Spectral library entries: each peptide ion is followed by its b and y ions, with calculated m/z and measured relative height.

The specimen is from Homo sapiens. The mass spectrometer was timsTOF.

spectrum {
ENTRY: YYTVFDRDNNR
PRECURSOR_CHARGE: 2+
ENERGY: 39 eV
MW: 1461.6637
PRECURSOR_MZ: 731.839
#Mass;Int.;label
327.134;67;b2
403.205;92;y3
428.182;92;b3
518.232;100;y4
674.318;49;b5
674.333;41;y5
789.345;35;b6
789.360;40;y6
936.428;42;y7
1060.473;32;b8
}

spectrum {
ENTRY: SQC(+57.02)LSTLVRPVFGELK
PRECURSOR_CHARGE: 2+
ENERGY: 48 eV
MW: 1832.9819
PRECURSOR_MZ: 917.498
#Mass;Int.;label
376.129;47;b3
446.261;69;y4
489.213;38;b4
593.329;89;y5
677.292;61;b6
789.451;100;y7
790.376;89;b7
945.552;38;y8
1044.620;46;y9
1045.546;12;b9
1157.704;21;y10
1258.752;55;y11
}

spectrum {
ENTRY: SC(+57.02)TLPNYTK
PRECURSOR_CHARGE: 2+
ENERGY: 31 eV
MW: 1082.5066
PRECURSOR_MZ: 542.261
#Mass;Int.;label
248.160;47;y2
411.224;28;y3
525.267;27;y4
622.320;100;y5
735.404;62;y6
836.451;44;y7
996.482;23;y8
}

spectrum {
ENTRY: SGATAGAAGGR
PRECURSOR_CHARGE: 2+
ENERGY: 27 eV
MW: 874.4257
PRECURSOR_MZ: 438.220
#Mass;Int.;label
360.199;29;y4
431.236;17;y5
488.258;100;y6
559.295;58;y7
660.342;52;y8
731.379;28;y9
}

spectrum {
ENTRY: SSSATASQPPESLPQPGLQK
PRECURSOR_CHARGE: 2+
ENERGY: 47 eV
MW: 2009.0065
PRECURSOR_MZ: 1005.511
#Mass;Int.;label
505.225;60;b6
542.330;50;y5
592.257;37;b7
720.316;100;b8
767.441;28;y7
914.421;61;b10
967.557;49;y9
1193.652;7;y11
1290.705;37;y12
1468.691;59;b15
1505.796;23;y14
}

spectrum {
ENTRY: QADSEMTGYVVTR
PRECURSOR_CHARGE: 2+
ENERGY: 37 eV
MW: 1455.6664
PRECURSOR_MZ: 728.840
#Mass;Int.;label
375.235;47;y3
474.303;22;y4
531.205;48;b5
637.367;47;y5
694.388;11;y6
795.436;60;y7
926.476;33;y8
1055.519;100;y9
1142.551;38;y10
1328.615;34;y12
}